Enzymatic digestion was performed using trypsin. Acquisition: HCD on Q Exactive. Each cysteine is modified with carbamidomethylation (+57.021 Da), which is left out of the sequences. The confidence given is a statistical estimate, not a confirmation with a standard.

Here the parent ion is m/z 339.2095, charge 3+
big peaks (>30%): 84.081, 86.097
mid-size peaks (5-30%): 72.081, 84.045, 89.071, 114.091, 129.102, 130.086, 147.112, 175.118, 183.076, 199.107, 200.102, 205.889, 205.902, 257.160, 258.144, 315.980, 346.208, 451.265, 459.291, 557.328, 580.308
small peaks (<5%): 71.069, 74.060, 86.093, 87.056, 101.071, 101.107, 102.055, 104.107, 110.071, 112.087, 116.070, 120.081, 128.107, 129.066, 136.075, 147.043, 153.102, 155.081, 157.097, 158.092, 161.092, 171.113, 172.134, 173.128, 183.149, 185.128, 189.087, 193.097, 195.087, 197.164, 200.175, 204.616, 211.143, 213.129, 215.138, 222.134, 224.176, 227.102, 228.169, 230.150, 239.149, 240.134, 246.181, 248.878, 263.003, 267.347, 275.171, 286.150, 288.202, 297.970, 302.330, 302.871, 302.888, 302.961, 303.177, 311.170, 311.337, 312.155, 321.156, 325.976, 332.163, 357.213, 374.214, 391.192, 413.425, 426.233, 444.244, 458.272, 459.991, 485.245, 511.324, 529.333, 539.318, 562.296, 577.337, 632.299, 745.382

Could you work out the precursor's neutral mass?
1014.607 Da, from (m/z − 1.00728) × 3.

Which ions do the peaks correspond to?
72.081 V immonium | 74.060 y1++ | 84.045 E-H2O immonium | 84.081 K-NH3 immonium | 86.097 L/I immonium | 101.071 Q immonium | 101.107 a1 | 102.055 E immonium | 129.102 y1-H2O | 130.086 y1-NH3 | 147.112 y1 | 200.175 a2 | 211.143 b2-NH3 | 228.169 b2 | 230.150 y4++ | 257.160 y2-H2O | 258.144 y2-NH3 | 275.171 y2 | 346.208 y3 | 357.213 b3 | 426.233 b4-H2O | 444.244 b4 | 459.291 y4 | 529.333 a5 | 539.318 b5-H2O | 557.328 b5

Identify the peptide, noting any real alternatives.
{"KVESLIAQK": "firm, 99%"}